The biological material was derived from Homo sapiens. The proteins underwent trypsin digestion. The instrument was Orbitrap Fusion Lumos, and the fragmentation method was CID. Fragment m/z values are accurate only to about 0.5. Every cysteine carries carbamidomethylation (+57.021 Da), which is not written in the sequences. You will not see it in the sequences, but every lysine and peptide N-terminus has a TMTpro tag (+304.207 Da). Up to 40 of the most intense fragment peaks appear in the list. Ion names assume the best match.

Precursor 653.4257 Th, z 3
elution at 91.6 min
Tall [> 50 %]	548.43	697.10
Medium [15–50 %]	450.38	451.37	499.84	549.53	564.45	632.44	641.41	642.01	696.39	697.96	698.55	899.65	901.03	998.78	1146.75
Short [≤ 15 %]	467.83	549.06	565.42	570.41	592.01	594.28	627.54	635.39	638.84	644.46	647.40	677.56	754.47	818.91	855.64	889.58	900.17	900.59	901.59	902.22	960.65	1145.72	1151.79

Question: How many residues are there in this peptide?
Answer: 12 residues.

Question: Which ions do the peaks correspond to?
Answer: 450.38 -> b5++, 451.37 -> y1, 499.84 -> b6++, 548.43 -> b7++, 564.45 -> y2, 565.42 -> y2 isotope, 592.01 -> b8++, 632.44 -> b9-H2O++, 641.41 -> b9++, 644.46 -> y9++, 677.56 -> y3, 754.47 -> b11++, 899.65 -> b5, 960.65 -> y6, 998.78 -> b6

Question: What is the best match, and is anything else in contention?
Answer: RLPVEVPSVILK
Assignment confidence: 0.99

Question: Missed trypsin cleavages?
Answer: The peptide has 1, after R1.

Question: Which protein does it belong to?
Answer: Constitutive coactivator of PPAR-gamma-like protein 2 (FAM120C, Q9NX05), residues 683 to 694.